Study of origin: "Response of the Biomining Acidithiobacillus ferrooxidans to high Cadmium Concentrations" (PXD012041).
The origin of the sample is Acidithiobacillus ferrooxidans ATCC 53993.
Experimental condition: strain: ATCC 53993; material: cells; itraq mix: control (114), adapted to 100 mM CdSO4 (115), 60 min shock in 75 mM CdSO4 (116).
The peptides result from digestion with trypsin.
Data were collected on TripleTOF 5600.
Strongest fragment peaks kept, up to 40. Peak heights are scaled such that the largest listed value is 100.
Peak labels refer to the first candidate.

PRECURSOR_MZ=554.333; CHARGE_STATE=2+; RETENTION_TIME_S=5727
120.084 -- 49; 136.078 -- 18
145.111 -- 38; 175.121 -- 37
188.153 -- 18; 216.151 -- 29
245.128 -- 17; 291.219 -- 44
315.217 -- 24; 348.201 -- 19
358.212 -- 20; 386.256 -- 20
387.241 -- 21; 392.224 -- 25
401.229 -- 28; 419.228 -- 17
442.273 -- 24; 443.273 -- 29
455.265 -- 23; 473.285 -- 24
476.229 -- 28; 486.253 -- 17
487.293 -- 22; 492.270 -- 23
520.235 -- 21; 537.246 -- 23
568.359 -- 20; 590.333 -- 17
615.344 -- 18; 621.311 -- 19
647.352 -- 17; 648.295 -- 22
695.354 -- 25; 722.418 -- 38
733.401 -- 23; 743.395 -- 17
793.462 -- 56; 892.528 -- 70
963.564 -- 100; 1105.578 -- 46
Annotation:
175.121 → y1
722.418 → y6
793.462 → y7
892.528 → y8
216.151 → b1
315.217 → b2
386.256 → b3
473.285 → b4
245.128 → y2-NH3
358.212 → y3-NH3
568.359 → b5-H2O
188.153 → a1
120.084 → immonium F
145.111 → whole tag
Putative IDs:
* [+144.1021]-AVASLFLSR (almost certain, 99%)
Mods: an iTRAQ 4-plex tag on the N-terminus; Chemical formula: C48[13C]3H86N13[15N]O13; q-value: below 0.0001; From protein: Transaldolase (tal, A0A2W1K779); Location: 196-204; Taxon: Acidithiobacillus ferrooxidans; Observed mass: 1106.651 Da